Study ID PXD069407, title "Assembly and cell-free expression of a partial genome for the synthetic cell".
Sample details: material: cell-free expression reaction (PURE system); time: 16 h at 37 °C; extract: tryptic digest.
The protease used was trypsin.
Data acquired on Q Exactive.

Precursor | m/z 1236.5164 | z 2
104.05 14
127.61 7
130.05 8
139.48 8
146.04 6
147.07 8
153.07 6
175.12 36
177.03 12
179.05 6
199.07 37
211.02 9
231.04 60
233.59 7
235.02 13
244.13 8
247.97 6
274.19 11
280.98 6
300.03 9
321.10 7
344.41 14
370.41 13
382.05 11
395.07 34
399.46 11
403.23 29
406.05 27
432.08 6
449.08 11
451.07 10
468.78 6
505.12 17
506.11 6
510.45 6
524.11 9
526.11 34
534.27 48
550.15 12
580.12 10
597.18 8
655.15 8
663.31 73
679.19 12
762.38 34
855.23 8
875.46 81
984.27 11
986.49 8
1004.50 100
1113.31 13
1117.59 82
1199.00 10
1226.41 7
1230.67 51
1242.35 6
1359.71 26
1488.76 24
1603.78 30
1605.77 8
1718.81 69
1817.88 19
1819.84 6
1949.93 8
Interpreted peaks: 175.12: y_1; 274.19: y_2; 403.23: y_3; 534.27: y_4; 663.31: y_5; 762.38: y_6; 875.46: y_7; 1004.50: y_8; 1117.59: y_9; 1230.67: y_10; 1359.71: y_11; 1488.76: y_12; 1603.78: y_13; 1718.81: y_14; 1817.88: y_15; 524.11: b_2; 655.15: b_3; 984.27: b_6; 1113.31: b_7; 1242.35: b_8; 986.49: y_8-18; 104.05: imm. M
Putative peptide: C[Glutathione]DMVDDEELLELVEMEVR
Conf.: 85%
Precursor error: -1.2 ppm; Protein: Elongation factor Tu (tufA, P0A6N3); Protein positions: 138-155